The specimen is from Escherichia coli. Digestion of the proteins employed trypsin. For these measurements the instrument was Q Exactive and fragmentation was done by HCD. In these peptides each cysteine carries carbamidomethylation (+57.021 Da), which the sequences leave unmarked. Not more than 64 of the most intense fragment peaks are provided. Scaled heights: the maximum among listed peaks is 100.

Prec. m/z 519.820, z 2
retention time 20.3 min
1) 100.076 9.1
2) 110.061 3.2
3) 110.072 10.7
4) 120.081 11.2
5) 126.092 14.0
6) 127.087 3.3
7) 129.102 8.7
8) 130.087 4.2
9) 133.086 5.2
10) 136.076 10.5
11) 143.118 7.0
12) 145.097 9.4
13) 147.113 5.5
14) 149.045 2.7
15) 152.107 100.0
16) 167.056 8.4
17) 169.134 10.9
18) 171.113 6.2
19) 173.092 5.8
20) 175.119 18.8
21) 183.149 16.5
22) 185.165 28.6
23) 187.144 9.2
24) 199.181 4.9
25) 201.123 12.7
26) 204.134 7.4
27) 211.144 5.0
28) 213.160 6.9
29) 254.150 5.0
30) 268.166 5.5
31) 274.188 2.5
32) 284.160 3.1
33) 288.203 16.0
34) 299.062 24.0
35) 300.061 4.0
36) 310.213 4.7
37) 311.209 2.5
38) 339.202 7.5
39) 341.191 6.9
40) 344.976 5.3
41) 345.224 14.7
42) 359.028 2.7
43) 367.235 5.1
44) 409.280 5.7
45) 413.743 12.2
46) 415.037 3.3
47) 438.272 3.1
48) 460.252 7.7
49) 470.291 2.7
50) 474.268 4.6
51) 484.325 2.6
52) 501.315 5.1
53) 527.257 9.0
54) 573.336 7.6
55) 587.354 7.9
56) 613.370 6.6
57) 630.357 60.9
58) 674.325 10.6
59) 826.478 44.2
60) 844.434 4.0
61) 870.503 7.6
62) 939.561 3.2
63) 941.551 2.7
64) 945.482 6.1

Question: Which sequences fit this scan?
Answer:
1) VLK[Crotonyl]GLDAVR [99%]

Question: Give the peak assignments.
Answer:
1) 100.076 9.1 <none>
2) 110.061 3.2 <none>
3) 110.072 10.7 <none>
4) 120.081 11.2 <none>
5) 126.092 14.0 <none>
6) 127.087 3.3 <none>
7) 129.102 8.7 <none>
8) 130.087 4.2 <none>
9) 133.086 5.2 <none>
10) 136.076 10.5 <none>
11) 143.118 7.0 <none>
12) 145.097 9.4 <none>
13) 147.113 5.5 <none>
14) 149.045 2.7 <none>
15) 152.107 100.0 <none>
16) 167.056 8.4 <none>
17) 169.134 10.9 <none>
18) 171.113 6.2 <none>
19) 173.092 5.8 <none>
20) 175.119 18.8 <y1>
21) 183.149 16.5 <none>
22) 185.165 28.6 <a2>
23) 187.144 9.2 <none>
24) 199.181 4.9 <none>
25) 201.123 12.7 <none>
26) 204.134 7.4 <none>
27) 211.144 5.0 <none>
28) 213.160 6.9 <b2>
29) 254.150 5.0 <none>
30) 268.166 5.5 <none>
31) 274.188 2.5 <y2>
32) 284.160 3.1 <none>
33) 288.203 16.0 <none>
34) 299.062 24.0 <none>
35) 300.061 4.0 <none>
36) 310.213 4.7 <none>
37) 311.209 2.5 <none>
38) 339.202 7.5 <none>
39) 341.191 6.9 <none>
40) 344.976 5.3 <none>
41) 345.224 14.7 <y3>
42) 359.028 2.7 <none>
43) 367.235 5.1 <int LK[Crotonyl]G>
44) 409.280 5.7 <b3>
45) 413.743 12.2 <y7^2+>
46) 415.037 3.3 <none>
47) 438.272 3.1 <none>
48) 460.252 7.7 <y4>
49) 470.291 2.7 <none>
50) 474.268 4.6 <none>
51) 484.325 2.6 <none>
52) 501.315 5.1 <none>
53) 527.257 9.0 <none>
54) 573.336 7.6 <y5>
55) 587.354 7.9 <none>
56) 613.370 6.6 <none>
57) 630.357 60.9 <y6>
58) 674.325 10.6 <none>
59) 826.478 44.2 <y7>
60) 844.434 4.0 <none>
61) 870.503 7.6 <none>
62) 939.561 3.2 <y8>
63) 941.551 2.7 <none>
64) 945.482 6.1 <none>